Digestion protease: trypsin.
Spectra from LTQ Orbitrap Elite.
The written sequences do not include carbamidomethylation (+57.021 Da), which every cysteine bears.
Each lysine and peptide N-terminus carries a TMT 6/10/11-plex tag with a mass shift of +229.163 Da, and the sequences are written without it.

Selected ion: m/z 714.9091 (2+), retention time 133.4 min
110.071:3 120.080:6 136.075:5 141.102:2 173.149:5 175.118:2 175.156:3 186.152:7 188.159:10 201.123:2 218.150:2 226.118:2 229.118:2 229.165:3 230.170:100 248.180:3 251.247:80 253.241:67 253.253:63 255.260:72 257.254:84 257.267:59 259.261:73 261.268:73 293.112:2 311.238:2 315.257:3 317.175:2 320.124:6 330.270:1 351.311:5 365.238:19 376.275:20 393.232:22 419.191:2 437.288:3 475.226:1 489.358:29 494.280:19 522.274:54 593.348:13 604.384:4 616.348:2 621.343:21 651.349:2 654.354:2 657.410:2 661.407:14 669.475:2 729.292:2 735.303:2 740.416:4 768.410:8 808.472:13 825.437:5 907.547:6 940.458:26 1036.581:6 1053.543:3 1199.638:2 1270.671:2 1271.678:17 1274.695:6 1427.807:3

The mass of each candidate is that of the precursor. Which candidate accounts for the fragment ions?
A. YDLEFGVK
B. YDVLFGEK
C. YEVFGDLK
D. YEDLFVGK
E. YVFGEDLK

C, that is, YEVFGDLK. Ion types: b and y; matched: 6 for A, 4 for B, 14 for C, 6 for D and 8 for E.

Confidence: 99%
Annotated peaks: whole tag at 230.17, b2 at 522.27, y2 at 489.36, b6 at 940.46, b1 at 393.23, b3 at 621.34, y1 at 376.28, a1 at 365.24, a2 at 494.28, y4 at 661.41, y5 at 808.47, a3 at 593.35, b4 at 768.41, y7 at 1036.58, y6 at 907.55, int FGD at 320.12, imm F at 120.08, imm Y at 136.08, b5 at 825.44, a4 at 740.42, y3 at 604.38, b7 at 1053.54, int VFGD at 419.19